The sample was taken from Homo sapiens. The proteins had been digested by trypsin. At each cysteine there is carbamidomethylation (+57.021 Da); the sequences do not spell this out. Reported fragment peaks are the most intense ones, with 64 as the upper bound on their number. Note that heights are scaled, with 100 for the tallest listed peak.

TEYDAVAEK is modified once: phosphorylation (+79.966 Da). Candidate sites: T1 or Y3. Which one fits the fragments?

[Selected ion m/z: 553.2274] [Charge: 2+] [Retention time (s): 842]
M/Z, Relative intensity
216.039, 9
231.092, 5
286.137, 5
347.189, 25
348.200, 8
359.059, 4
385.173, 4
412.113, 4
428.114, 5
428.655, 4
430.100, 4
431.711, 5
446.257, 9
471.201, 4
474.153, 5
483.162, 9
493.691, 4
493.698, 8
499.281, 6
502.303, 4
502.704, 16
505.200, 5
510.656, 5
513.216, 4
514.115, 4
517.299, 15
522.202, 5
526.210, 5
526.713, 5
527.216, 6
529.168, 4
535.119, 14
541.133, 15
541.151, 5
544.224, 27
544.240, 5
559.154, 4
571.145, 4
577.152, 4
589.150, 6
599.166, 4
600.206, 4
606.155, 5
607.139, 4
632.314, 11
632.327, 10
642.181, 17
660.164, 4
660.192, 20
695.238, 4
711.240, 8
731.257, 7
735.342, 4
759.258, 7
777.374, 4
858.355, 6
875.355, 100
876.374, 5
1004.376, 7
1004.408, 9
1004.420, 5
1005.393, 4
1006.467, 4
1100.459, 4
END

Checked against y8^2 at 502.704, y7 at 875.355 and y8 at 1004.408: Y3 fits, no fit for T1. Site assignment: Y3 (TEY[+79.9663]DAVAEK).

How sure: high, 99%
Marked peaks:
mz,ion
286.137,internal-DAV
347.189,y3
430.100,internal-Y[+79.9663]DA
446.257,y4
493.698,y8-H2O^2
499.281,y5-H2O
502.704,y8^2
517.299,y5
529.168,internal-Y[+79.9663]DAV
544.224,precursor-H2O^2
571.145,b4-H2O
589.150,b4
632.327,y6
642.181,b5-H2O
660.192,b5
759.258,b6
875.355,y7
1004.408,y8